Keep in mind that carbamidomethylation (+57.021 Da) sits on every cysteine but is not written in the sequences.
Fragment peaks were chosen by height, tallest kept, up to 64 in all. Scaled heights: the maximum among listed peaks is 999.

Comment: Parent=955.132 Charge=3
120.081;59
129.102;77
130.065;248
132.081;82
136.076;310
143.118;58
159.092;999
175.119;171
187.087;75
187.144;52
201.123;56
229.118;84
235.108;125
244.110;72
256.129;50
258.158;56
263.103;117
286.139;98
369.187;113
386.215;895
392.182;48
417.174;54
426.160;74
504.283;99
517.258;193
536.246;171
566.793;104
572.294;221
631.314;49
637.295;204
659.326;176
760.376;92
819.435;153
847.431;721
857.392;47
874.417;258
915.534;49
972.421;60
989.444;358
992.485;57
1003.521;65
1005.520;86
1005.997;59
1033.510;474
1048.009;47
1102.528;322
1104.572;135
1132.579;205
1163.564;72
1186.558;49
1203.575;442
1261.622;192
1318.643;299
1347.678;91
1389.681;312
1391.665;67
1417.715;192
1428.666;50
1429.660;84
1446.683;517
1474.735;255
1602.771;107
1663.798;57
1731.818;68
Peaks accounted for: 136.076: immonium Y | 159.092: immonium W | 175.119: y_1 | 201.123: int(VE-CO) | 229.118: int(VE) | 244.110: int(GW) | 286.139: int(VEG) | 369.187: y_3-NH3 | 386.215: y_3 | 517.258: b_8^2 | 536.246: b_4 | 566.793: b_9^2 | 572.294: y_4 | 631.314: b_10^2 | 637.295: b_5 | 659.326: y_5 | 760.376: y_6 | 819.435: a_7 | 847.431: b_7 | 857.392: y_7-NH3 | 874.417: y_7 | 972.421: y_8-NH3 | 989.444: y_8 | 1005.520: a_8 | 1033.510: b_8 | 1102.528: y_9 | 1132.579: b_9 | 1186.558: y_10-NH3 | 1203.575: y_10 | 1261.622: b_10 | 1318.643: b_11 | 1417.715: b_12 | 1428.666: y_12-H2O | 1429.660: y_12-NH3 | 1446.683: y_12 | 1474.735: b_13 | 1602.771: y_14 | 1731.818: y_15
Putative peptide: RYTDTPIWVEGVGWTLDNTSWPNR
Estimated confidence: very high, 99%
Competing matches: none found
Molecular formula: C130H187N35O39
Cleavages seen: 18 of 23
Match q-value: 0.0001
Neutral mass: 2862.374 Da
Stretches of unproven order: R1-D4, P6-I7, P22-N23

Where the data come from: Recorded for this sample: organism: Metallosphaera javensis; material: whole cells; treatment: none (host monoculture). The protease here was trypsin. MS/MS on Orbitrap Exploris 480, fragmentation by HCD.